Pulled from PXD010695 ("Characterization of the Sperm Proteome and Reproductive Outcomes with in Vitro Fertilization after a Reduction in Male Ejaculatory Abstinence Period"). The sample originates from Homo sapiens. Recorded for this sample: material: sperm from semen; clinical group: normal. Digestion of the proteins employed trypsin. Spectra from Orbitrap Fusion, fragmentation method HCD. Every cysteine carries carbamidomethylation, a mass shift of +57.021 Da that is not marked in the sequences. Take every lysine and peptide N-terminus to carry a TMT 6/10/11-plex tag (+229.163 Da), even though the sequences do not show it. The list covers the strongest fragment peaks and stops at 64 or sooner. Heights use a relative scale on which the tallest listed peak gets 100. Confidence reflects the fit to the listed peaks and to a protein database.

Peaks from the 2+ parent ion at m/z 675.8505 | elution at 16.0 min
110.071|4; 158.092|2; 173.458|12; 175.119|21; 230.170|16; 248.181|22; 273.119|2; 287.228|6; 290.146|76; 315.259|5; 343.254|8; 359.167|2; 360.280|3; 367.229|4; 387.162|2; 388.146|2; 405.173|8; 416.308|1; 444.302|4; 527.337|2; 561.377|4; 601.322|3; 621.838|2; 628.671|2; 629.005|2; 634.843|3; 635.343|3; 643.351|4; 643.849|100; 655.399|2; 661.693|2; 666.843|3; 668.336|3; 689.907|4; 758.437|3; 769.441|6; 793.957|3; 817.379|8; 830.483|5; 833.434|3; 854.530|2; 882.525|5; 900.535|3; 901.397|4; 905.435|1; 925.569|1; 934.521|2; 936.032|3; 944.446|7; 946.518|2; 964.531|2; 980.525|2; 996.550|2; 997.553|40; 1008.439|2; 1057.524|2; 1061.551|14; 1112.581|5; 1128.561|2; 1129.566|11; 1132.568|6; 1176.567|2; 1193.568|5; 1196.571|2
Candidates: {"ITM(ox)QNLN(deam)DR": "50%", "LTM(ox)QNLN(deam)DR": "50%"}
Mass alone cannot separate the I and L versions.
Precursor neutral mass: 1349.686 Da
Identified fragments for the leading candidate:
- y1, 175.12
- y2, 290.15
- y3, 405.17
- y8, 1008.44
- b1, 343.25
- b2, 444.30
- b5, 833.43
- b6, 946.52
- b7, 1061.55
- b8, 1176.57
- y1-NH3, 158.09
- y2-NH3, 273.12
- y3-H2O, 387.16
- y3-NH3, 388.15
- y8-CH4SO, 944.45
- b3-CH4SO, 527.34
- b4-CH4SO, 655.40
- b5-CH4SO, 769.44
- b6-CH4SO, 882.53
- b7-CH4SO, 997.55
- b8-CH4SO, 1112.58
- a1, 315.26
- a2, 416.31
- parent-CH4SO²⁺, 643.85
- parent-H2O²⁺, 666.84
- tag ion, 230.17